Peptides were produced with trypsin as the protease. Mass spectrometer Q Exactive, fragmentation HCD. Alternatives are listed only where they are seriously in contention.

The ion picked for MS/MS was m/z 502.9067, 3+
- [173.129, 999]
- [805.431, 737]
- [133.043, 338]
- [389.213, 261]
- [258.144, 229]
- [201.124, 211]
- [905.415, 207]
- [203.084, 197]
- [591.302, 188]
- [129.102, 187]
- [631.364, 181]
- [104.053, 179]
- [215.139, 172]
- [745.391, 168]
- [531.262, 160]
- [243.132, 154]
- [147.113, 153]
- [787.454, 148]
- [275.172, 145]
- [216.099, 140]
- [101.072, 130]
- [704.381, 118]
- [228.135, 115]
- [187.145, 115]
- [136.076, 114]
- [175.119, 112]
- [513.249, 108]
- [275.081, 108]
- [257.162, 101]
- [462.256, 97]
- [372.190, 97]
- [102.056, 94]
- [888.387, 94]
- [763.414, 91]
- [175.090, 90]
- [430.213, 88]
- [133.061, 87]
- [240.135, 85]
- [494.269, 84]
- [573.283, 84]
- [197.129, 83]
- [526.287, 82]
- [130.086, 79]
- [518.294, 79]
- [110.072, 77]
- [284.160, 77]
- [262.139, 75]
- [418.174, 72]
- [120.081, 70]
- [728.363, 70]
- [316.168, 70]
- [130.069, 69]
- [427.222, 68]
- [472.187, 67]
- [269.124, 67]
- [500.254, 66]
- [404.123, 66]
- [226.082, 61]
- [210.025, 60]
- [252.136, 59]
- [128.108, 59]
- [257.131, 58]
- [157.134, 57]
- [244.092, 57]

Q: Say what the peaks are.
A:
* 147.11 = y1
* 275.17 = y2
* 389.21 = y3
* 745.39 = y6
* 905.42 = y7
* 203.08 = b2
* 316.17 = b3
* 430.21 = b4
* 531.26 = b5
* 129.10 = y1-H2O
* 130.09 = y1-NH3
* 257.16 = y2-H2O
* 258.14 = y2-NH3
* 372.19 = y3-NH3
* 728.36 = y6-NH3
* 888.39 = y7-NH3
* 513.25 = b5-H2O
* 175.09 = a2
* 404.12 = internal C(+57.02)NE
* 101.07 = Imm-Q
* 102.06 = Imm-E
* 104.05 = Imm-M
* 133.04 = Imm-C(cam)

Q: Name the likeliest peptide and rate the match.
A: MAINTAC(+57.02)NELNQK [almost certain, 99%]